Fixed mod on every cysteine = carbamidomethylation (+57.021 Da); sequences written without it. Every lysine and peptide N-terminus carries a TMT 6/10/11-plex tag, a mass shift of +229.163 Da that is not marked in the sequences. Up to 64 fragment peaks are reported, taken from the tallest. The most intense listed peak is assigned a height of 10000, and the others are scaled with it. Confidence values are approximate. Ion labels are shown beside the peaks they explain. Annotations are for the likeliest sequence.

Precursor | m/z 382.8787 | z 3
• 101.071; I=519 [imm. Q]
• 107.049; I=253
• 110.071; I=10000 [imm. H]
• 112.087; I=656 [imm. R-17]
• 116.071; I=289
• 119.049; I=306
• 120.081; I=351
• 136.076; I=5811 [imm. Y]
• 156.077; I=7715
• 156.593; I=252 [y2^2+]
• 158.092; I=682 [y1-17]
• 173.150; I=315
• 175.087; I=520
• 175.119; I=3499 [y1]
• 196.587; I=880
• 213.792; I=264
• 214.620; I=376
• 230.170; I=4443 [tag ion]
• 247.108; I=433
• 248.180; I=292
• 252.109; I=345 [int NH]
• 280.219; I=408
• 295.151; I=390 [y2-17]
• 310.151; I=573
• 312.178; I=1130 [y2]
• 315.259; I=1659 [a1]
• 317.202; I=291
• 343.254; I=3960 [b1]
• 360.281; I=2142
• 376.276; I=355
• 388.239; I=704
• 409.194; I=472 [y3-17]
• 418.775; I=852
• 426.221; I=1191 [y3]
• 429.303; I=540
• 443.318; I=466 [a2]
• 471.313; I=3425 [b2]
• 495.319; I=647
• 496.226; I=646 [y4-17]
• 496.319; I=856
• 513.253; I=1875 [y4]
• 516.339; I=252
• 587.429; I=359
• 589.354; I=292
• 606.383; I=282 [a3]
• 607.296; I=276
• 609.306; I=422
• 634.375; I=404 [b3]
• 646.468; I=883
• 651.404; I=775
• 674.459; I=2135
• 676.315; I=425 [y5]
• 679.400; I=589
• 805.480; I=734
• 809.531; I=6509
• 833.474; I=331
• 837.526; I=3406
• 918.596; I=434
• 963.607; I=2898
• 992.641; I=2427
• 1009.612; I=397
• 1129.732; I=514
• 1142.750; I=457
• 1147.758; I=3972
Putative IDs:
* IQYSNHR - confident, 99%
Molecular formula: C47[13C]4H80N15[15N]O14 | Calculated mass: 1145.6144 Da | Bonds covered: 6 of 6 | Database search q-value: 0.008 | From protein: Polypyrimidine tract-binding protein 3 (PTBP3, O95758) | Residues: 128-134 | Observed mass: 1145.614 Da

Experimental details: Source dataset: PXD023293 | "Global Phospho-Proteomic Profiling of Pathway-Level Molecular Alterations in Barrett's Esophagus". The specimen is from Homo sapiens. Proteolytic enzyme: trypsin. Instrument | Q Exactive HF-X. These are deconvoluted peaks, so an ion of higher charge, the precursor included, can appear at its 1+ m/z.